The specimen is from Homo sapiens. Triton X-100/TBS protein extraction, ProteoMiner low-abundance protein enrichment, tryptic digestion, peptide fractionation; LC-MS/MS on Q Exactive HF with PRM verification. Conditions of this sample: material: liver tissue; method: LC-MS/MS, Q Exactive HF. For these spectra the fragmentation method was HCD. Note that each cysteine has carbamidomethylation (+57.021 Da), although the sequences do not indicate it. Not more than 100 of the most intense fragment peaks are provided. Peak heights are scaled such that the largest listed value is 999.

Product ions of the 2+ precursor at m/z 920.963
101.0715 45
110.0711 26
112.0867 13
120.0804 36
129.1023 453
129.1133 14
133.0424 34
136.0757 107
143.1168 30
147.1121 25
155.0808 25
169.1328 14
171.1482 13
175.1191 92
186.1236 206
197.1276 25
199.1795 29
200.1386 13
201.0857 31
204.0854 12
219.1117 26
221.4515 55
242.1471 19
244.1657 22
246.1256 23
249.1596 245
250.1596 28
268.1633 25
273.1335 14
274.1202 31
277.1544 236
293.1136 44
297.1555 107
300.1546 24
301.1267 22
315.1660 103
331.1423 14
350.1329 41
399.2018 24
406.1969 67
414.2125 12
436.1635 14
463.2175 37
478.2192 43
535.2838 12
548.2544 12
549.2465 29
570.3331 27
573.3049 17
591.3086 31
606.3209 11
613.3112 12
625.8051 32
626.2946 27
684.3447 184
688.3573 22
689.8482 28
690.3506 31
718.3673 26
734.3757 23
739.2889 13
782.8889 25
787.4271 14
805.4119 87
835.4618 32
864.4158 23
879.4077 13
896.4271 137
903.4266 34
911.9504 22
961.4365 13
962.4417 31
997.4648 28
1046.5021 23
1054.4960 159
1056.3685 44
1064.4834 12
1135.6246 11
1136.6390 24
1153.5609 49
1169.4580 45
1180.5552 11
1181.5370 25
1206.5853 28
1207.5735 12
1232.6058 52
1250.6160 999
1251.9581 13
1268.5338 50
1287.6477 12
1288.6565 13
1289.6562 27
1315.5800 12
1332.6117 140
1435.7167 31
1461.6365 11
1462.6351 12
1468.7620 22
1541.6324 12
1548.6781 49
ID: LYEGKPVGTPDAGAYFR 0.99
Modifications: none; Elemental formula: C85H125N21O25; Share of listed intensity explained: 62%; From protein: Acyl-CoA synthetase short-chain family member 3, mitochondrial (ACSS3, Q9H6R3); Location: 364-380; Protein's organism: Homo sapiens; Stretches of unproven order: P10-D11, G13-F16
Marked peaks: 1250.62 -> y12; 249.16 -> a2; 277.15 -> b2; 186.12 -> GK internal; 684.34 -> y6; 1054.50 -> y10; 896.43 -> y8; 297.16 -> EGK-H2O internal; 136.08 -> immonium Y; 315.17 -> EGK internal; 175.12 -> y1; 406.20 -> b3; 1232.61 -> y12-H2O; 1153.56 -> y11; 293.11 -> YE internal; 350.13 -> YEG internal; 463.22 -> b4; 120.08 -> immonium F; 625.81 -> y12^2+; 591.31 -> b5; 690.35 -> y13^2+ iso1; 1435.72 -> y14; 689.85 -> y13^2+; 997.46 -> y9; 718.37 -> y14^2+; 782.89 -> y15^2+; 197.13 -> PV internal; 864.42 -> y16^2+; 688.36 -> b6; 911.95 -> precursor-H2O^2+; 573.30 -> b5-H2O; 129.11 -> immonium R; 169.13 -> PV-CO internal; 787.43 -> b7; 112.09 -> immonium R-NH3; 879.41 -> y8-NH3; 414.21 -> b8-NH3^2+; 613.31 -> y5